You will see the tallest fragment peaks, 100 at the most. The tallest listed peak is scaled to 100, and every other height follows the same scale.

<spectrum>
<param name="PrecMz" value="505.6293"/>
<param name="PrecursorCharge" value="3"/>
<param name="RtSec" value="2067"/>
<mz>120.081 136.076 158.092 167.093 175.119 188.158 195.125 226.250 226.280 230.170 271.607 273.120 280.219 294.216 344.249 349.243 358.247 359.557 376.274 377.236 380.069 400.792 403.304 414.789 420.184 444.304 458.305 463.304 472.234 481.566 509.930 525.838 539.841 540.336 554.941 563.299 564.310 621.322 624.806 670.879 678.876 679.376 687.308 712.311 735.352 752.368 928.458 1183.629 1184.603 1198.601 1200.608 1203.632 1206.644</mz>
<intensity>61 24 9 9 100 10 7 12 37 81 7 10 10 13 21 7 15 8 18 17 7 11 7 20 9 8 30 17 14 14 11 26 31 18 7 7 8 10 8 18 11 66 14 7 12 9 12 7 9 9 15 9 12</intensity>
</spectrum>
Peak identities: {"y1": 175.119, "y5": 687.308, "y7": 928.458, "b1(2+)": 294.216, "b2(2+)": 358.247, "b3(2+)": 414.789, "b4(2+)": 458.305, "b5(2+)": 539.841, "b7(2+)": 670.879, "y1-NH3": 158.092, "y2-NH3": 273.120, "y3-NH3": 420.184, "b2-H2O(2+)": 349.243, "immonium F": 120.081, "immonium Y": 136.076, "intact tag": 230.170}
Putative peptide: [+229.1629]-K[+229.1629]QLSYFDR, 99%
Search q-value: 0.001; Protein's organism: Homo sapiens; Residues whose order the peaks leave open: F6-D7

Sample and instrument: Derived from Homo sapiens. Sample details: strain: SaOS-2; material: osteosarcoma cells; tmt mix: MST4 overexpression and empty vector control, three replicates each. Protein cleavage by trypsin. Spectra from Orbitrap Fusion, fragmentation method HCD.